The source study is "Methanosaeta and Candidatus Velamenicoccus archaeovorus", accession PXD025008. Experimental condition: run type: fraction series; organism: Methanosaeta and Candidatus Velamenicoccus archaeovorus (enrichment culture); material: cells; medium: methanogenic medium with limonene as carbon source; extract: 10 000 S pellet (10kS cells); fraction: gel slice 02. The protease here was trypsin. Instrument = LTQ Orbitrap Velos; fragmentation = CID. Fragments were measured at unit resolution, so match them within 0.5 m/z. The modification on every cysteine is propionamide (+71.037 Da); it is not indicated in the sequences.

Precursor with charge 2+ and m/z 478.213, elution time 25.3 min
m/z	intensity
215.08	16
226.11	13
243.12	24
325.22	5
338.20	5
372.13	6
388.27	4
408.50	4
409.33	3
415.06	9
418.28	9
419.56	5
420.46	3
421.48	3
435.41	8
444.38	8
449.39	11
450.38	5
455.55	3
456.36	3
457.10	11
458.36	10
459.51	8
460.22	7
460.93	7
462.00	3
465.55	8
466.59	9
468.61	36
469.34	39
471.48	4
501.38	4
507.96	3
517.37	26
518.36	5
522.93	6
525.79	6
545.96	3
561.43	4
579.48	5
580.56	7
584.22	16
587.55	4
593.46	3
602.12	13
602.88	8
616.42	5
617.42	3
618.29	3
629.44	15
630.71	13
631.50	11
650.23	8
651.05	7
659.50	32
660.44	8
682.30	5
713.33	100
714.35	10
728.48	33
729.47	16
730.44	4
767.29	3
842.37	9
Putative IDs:
1) LEEDMYR [very strong]
Modifications: none
Formula: C40H62N10O15S
Intensity explained: 27%
Bonds covered: 4 of 6
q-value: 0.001
Assigned peaks: [(713.33, "y5+"), (243.12, "b2+"), (215.08, "a2+"), (584.22, "y4+"), (714.35, "y5+ isotope"), (842.37, "y6+"), (372.13, "b3+"), (338.20, "y2+"), (618.29, "b5+")]